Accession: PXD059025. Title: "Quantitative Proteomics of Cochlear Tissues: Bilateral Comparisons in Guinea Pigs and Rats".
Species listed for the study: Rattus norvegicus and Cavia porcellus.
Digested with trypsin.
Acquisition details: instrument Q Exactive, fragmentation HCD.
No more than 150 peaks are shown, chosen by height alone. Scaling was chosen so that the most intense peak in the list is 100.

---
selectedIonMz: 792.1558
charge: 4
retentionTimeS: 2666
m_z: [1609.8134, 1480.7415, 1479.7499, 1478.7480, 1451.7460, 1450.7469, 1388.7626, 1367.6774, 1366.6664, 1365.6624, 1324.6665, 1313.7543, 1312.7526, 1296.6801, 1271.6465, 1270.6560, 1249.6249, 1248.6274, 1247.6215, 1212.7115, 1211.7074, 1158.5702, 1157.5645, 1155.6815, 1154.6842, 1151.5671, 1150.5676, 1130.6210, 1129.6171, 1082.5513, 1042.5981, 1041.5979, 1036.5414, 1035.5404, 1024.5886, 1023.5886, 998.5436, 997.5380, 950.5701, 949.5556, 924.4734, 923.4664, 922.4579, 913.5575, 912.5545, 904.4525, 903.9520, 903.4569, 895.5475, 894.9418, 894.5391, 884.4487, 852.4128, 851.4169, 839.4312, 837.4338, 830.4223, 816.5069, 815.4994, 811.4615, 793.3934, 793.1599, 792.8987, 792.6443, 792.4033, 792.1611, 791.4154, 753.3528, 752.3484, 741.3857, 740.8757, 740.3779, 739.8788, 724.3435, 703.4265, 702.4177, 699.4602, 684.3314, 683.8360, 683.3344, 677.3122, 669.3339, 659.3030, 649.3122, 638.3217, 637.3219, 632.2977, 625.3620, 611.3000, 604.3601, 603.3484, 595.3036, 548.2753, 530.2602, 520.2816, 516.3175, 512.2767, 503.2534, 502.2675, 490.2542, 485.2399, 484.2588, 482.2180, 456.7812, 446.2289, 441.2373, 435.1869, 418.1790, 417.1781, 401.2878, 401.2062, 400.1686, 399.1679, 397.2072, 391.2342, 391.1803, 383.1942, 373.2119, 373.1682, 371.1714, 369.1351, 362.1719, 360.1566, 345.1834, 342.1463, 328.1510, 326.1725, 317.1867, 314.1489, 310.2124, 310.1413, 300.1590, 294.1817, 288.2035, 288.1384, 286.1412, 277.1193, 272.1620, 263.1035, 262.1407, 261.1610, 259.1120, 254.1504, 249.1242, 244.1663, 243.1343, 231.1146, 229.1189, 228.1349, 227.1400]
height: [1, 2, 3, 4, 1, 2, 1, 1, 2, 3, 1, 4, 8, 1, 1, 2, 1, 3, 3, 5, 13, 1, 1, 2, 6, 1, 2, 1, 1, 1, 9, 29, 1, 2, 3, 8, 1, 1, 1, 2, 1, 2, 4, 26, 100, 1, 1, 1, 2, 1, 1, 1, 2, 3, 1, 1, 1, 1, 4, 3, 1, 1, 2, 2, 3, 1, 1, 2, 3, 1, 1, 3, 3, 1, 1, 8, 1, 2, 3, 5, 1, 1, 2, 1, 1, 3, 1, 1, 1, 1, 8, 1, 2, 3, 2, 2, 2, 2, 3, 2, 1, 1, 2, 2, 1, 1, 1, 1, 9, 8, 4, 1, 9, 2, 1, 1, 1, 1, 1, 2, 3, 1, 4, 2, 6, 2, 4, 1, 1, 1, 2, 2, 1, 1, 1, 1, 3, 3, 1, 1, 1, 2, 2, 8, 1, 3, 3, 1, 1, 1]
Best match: AHC[Carbamidomethyl]ILEIQRDELPTELPDLAVDFVEDK (confidence 90%)
Mods: carbamidomethylation on C3 | Bonds covered: 18 of 26 | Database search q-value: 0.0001 | Source protein: Albumin (ALB, Q6WDN9) | Location: 311-337 | Protein's organism: Cavia porcellus | Observed mass: 3164.594 Da
Peaks accounted for: y2 = 262.1407, b3 = 369.1351, y3 = 391.1803, b4 = 482.2180, y4 = 490.2542, b5 = 595.3036, y5 = 637.3219, y5 iso1 = 638.3217, b11^2 = 683.3344, b11^2 iso1 = 683.8360, b11^2 iso2 = 684.3314, b6 = 724.3435, b12^2 = 739.8788, b12^2 iso1 = 740.3779, b12^2 iso2 = 740.8757, y6 = 752.3484, y6 iso1 = 753.3528, b14-NH3^2 = 830.4223, b7 = 837.4338, y7 = 851.4169, y7 iso1 = 852.4128, b15-NH3^2 = 894.9418, b15^2 = 903.4569, b15^2 iso1 = 903.9520, b15^2 iso2 = 904.4525, y8 = 922.4579, y8 iso1 = 923.4664, y8 iso2 = 924.4734, y9 = 1035.5404, y9 iso1 = 1036.5414, y10 = 1150.5676, y10 iso1 = 1151.5671, y11 = 1247.6215, y11 iso1 = 1248.6274, y11 iso2 = 1249.6249, b11 = 1365.6624, b11 iso1 = 1366.6664, b11 iso2 = 1367.6774, a12 = 1450.7469, a12 iso1 = 1451.7460, b12 = 1478.7480, b12 iso1 = 1479.7499, b12 iso2 = 1480.7415